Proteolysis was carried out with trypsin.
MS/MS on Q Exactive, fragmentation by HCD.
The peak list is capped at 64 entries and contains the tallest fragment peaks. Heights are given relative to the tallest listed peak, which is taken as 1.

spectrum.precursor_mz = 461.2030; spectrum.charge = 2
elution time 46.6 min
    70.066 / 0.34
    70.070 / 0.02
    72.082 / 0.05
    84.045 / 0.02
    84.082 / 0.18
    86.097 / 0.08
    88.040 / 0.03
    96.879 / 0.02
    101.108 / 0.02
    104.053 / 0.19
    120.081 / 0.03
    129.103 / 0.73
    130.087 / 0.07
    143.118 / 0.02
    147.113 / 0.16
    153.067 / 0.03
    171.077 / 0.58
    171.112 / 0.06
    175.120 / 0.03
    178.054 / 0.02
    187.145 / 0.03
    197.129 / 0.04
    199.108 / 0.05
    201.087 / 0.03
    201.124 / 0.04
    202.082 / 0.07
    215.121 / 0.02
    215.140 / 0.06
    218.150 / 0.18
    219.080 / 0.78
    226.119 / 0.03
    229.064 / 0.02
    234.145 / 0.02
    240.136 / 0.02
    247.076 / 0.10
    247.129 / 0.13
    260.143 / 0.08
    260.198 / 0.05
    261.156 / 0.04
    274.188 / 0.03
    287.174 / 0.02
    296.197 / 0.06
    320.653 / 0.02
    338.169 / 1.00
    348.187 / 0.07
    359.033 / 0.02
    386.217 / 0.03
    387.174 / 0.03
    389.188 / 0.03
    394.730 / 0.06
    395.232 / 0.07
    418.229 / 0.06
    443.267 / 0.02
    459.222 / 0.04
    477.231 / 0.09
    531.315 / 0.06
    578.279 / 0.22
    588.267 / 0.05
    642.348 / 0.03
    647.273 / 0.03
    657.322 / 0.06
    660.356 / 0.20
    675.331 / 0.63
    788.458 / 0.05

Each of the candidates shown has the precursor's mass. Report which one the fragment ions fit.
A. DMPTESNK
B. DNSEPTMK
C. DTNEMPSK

Answer: A (DMPTESNK).

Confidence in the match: 99%
Annotation: Imm-P at 70.066, Imm-E-H2O at 84.045, Imm-K-NH3 at 84.082, a1 at 88.040, Imm-K at 101.108, Imm-M at 104.053, y1-H2O at 129.103, y1-NH3 at 130.087, y1 at 147.113, int. PT-CO at 171.112, int. PT at 199.108, int. SN at 202.082, a2 at 219.080, b2-H2O at 229.064, b2 at 247.076, y2 at 261.156, y6++ at 338.169, y3 at 348.187, y4-H2O at 459.222, y4 at 477.231, y5 at 578.279, y6-H2O at 657.322, y6 at 675.331